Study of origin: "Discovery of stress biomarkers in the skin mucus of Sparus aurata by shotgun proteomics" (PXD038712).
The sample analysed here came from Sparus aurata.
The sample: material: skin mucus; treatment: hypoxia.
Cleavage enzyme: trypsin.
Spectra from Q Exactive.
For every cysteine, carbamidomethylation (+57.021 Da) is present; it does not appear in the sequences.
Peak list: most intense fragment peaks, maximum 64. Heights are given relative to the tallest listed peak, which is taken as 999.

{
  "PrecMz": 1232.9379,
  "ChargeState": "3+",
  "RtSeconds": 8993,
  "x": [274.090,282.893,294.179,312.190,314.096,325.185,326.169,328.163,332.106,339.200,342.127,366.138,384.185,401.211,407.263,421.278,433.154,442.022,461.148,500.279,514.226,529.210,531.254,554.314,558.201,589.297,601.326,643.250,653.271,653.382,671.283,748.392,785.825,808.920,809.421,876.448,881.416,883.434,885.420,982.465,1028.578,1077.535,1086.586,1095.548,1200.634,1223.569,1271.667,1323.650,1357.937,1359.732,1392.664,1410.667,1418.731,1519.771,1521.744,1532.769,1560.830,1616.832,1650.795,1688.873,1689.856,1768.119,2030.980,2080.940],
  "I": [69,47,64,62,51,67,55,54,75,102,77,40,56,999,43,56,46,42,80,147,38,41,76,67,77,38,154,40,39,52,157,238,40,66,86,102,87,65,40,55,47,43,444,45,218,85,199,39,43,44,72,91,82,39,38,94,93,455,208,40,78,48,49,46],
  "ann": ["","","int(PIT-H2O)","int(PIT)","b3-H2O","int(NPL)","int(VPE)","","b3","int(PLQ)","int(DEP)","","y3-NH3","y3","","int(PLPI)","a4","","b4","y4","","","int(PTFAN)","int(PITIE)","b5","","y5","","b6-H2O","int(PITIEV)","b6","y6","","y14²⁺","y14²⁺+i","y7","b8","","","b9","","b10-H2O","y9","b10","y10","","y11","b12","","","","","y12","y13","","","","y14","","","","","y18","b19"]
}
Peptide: DTDEPLPITIEVDDINDNAPTFANPLQFTVPER
Match probability: 99%
Mods: none; Elemental formula: C163H250N40O58; Mass error: +2.1 ppm; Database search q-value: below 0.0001; Organism: Sparus aurata